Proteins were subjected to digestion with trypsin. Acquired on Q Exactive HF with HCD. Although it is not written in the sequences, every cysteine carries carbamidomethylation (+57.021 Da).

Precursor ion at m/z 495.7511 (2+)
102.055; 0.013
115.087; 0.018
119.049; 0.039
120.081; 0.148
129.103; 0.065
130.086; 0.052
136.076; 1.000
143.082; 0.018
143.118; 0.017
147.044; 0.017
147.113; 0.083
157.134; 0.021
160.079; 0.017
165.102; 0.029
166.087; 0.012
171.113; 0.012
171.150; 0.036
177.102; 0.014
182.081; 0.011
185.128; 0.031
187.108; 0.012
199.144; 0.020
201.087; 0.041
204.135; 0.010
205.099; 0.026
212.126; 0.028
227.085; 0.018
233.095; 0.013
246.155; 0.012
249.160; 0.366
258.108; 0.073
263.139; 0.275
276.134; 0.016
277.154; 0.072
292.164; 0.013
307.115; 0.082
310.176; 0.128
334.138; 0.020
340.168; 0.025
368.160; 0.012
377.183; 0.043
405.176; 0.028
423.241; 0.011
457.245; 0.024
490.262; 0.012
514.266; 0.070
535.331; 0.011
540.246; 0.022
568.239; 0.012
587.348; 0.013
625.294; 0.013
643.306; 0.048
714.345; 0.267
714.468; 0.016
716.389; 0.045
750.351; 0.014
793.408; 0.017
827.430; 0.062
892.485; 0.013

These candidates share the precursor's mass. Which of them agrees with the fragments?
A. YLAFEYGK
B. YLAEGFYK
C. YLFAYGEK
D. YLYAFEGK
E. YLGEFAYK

The answer is YLAEGFYK, option B. Matched fragment ions of the b and y series: 6 for A, 8 for B, 4 for C, 5 for D and 5 for E.

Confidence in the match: very high, 99%
Peak annotations: 136.076: imm(Y) | 249.160: a2 | 714.345: y6 | 120.081: imm(F) | 310.176: y2 | 147.113: y1 | 258.108: AEG internal | 277.154: b2 | 514.266: y4 | 129.103: y1-18 | 827.430: y7 | 130.086: y1-17 | 643.306: y5 | 201.087: AE internal | 185.128: LA internal | 405.176: AEGF internal | 205.099: GF internal | 457.245: y3 | 157.134: LA-28 internal | 334.138: EGF internal | 177.102: GF-28 internal | 625.294: y5-18 | 102.055: imm(E) | 292.164: y2-18 | 368.160: GFY internal